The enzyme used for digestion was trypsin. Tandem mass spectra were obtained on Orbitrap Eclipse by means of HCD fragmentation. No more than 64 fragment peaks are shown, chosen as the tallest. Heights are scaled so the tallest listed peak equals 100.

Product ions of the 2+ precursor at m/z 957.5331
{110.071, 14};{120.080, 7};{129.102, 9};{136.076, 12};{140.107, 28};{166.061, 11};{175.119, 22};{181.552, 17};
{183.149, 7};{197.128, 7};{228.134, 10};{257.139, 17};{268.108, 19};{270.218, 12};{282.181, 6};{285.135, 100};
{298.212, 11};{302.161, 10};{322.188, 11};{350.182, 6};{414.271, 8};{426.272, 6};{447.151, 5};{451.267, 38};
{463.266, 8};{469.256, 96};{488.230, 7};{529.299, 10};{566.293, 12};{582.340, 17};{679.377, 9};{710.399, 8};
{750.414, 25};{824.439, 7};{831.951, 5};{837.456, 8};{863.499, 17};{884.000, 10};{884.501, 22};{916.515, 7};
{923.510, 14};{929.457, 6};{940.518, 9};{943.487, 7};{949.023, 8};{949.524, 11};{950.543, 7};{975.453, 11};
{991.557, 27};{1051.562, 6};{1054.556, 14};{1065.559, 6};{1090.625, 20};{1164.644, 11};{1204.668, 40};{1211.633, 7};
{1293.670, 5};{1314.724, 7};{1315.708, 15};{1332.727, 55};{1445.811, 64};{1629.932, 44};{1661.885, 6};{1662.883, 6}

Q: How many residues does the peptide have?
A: Number of residues: 15.

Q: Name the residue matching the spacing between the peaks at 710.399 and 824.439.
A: The step is 114.040; asparagine (N) has residue mass 114.043 and matches it.

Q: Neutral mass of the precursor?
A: That works out to 1913.052 Da: (m/z − 1.00728) × 2.

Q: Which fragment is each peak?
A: 110.071 immonium H, 120.080 immonium F, 136.076 immonium Y, 175.119 y1, 228.134 int(VQ), 257.139 a2, 270.218 int(K[Propionyl]L-28), 285.135 b2, 298.212 int(K[Propionyl]L), 322.188 int(HK[Propionyl]), 426.272 int(K[Propionyl]LQ), 451.267 y3, 469.256 b3, 566.293 y4, 582.340 b4, 679.377 y5, 710.399 b5, 750.414 y6, 824.439 b6, 863.499 y7, 884.000 y14(2+), 923.510 b7, 949.023 p-17(2+), 949.524 p-17(2+) M+1, 991.557 y8, 1051.562 b8, 1090.625 y9, 1164.644 b9, 1204.668 y10, 1314.724 y11-18, 1315.708 y11-17, 1332.727 y11, 1445.811 y12, 1629.932 y13

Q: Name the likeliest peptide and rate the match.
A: {"FHK[Propionyl]LQNVQIALDYLR": 0.90}